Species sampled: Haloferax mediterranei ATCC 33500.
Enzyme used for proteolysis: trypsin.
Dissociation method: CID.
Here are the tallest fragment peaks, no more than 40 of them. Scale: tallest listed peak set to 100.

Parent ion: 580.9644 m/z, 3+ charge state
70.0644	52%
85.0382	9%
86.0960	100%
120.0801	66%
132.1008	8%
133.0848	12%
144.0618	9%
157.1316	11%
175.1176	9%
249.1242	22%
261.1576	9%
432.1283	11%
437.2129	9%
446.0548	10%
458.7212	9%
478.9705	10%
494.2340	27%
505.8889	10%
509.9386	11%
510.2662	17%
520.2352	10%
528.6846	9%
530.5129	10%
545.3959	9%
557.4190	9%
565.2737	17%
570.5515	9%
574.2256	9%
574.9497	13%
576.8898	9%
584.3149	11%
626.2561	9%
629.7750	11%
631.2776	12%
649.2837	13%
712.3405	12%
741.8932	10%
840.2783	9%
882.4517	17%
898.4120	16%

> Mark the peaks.
  175.1176 y1 +R
  437.2129 y3 +FD
  494.2340 y4 +G
  565.2737 y5 +A
  712.3405 y6 +F
  882.4517 y8 +GL
  249.1242 b2 +TF
  520.2352 b5 +VGD
  649.2837 b6 +E
  631.2776 b6-18
  574.9497 precursor-18(3+)
  261.1576 int LF
  70.0644 imm(P)
  86.0960 imm(L/I)
  120.0801 imm(F)

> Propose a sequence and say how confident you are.
TFVGDEPIGLFAGFDR
How sure: strong, 90%